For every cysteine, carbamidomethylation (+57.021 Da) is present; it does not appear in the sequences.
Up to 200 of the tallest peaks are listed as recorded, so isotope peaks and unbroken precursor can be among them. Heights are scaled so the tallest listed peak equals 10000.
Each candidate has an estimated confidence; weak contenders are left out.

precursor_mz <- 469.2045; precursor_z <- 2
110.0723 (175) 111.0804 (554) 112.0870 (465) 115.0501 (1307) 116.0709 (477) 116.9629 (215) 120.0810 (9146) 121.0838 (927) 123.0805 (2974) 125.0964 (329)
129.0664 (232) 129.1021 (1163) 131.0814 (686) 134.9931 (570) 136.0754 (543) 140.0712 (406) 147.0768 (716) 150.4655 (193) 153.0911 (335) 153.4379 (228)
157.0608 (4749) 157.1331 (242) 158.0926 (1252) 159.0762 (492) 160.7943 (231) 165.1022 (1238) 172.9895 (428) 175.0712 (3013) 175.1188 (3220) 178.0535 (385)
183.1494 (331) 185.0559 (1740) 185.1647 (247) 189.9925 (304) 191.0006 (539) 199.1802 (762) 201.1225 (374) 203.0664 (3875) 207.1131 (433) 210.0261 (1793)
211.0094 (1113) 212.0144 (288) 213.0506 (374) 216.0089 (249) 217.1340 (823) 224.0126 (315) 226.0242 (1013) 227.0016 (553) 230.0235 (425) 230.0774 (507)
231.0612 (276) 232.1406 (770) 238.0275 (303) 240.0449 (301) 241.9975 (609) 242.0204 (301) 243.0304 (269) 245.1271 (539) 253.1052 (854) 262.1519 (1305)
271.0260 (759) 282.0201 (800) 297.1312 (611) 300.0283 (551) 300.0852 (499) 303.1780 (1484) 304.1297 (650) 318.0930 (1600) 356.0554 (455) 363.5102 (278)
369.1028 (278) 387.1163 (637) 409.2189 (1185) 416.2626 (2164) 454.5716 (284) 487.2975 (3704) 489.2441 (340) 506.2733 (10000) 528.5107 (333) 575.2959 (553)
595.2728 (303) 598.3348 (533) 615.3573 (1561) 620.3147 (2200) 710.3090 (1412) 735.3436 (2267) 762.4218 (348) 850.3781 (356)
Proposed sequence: SDDNPFSR - confident, 99%
Chemical formula: C38H56N12O16
Calculated monoisotopic mass: 936.3937 Da
Mass error: +0.8 ppm
Share of listed intensity explained: 47%
Cleavages seen: 7 of 7
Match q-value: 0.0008
Stretches of unproven order: none
Annotated peaks: y1 = 175.1188; y2 = 262.1519; y3 = 409.2189; y4 = 506.2733; y5 = 620.3147; y6 = 735.3436; y7 = 850.3781; b2 = 203.0664; b3 = 318.0930; y1-NH3 = 158.0926; y2-NH3 = 245.1271; y4-NH3 = 489.2441; b2-H2O = 185.0559; b3-H2O = 300.0852; a2 = 175.0712; int. DN = 230.0774; int. DD = 231.0612; immonium R-NH3 = 112.0870; immonium F = 120.0810; immonium F M+1 = 121.0838

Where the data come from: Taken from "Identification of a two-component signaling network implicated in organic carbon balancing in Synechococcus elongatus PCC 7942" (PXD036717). The specimen is from Synechococcus elongatus PCC 7942 = FACHB-805. Experimental condition: strain: PCC 7942; material: cells; genotype: sucrose export strain (CscB-SPS); extract: streptavidin-enriched biotinylated proteins; comparison: ManS-APEX2 bait versus parent strain without fusion. The proteins were cleaved with trypsin. These spectra were measured on Q Exactive. Note that fragments of known charge are reported as if singly charged.